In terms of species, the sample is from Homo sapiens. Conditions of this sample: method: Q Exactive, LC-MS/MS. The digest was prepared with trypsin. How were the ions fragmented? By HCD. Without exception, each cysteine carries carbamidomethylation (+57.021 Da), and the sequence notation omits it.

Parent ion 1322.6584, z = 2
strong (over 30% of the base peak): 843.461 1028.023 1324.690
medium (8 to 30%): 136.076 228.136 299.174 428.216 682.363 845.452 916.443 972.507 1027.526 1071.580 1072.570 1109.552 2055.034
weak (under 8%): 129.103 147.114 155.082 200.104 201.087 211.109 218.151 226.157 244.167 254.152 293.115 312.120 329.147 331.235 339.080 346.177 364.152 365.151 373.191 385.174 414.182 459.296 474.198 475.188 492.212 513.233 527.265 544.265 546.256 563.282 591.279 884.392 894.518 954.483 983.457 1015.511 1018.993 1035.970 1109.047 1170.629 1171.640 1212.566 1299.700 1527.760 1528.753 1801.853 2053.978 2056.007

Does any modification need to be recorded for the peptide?
Yes, namely deamidation on Q4.

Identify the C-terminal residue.
Lysine (K)

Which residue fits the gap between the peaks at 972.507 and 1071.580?
Peak-to-peak difference 99.073; matches valine (V), residue mass 99.068.

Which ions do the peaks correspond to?
m/z 147.114: y_1 +K
m/z 218.151: y_2 +A
m/z 331.235: y_3 +I
m/z 459.296: y_4 +Q
m/z 843.461: y_8
m/z 972.507: y_9 +E
m/z 1071.580: y_10 +V
m/z 1170.629: y_11 +V
m/z 1299.700: y_12 +E
m/z 1527.760: y_14 +NN
m/z 1027.526: y_19^2+
m/z 1109.047: y_20^2+ +Y
m/z 228.136: b_2 +VQ
m/z 299.174: b_3 +A
m/z 428.216: b_4 +Q(deam)
m/z 591.279: b_5 +Y
m/z 1801.853: b_16
m/z 129.103: y_1-H2O
m/z 954.483: y_9-H2O
m/z 211.109: b_2-NH3
m/z 563.282: a_5
m/z 254.152: int(PGV)
m/z 329.147: int(QAQ(deam))
m/z 364.152: int(AQ(deam)Y)
m/z 373.191: int(VCI)
m/z 385.174: int(EPSA)
m/z 414.182: int(PGVC)
m/z 492.212: int(QAQ(deam)Y)
m/z 513.233: int(PSAEQ)
m/z 527.265: int(PGVCI)
m/z 136.076: imm. Y
m/z 1028.023: y_19^2+ isotope
m/z 1109.552: y_20^2+ isotope
m/z 1171.640: y_11 isotope
m/z 1528.753: y_14 isotope

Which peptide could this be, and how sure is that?
VQAQ(deam)YPGVCINNEVVEPSAEQIAK (prob. 0.98)

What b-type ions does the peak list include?
b2, b3, b4, b5 and b16.

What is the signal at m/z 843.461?
Assignment for m/z 843.461: y_8, i.e. the last 8 residues (PSAEQIAK), charge 1+.

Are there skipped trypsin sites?
No missed cleavages.

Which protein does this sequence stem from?
Histamine N-methyltransferase (HNMT, P50135), residues 74 to 97.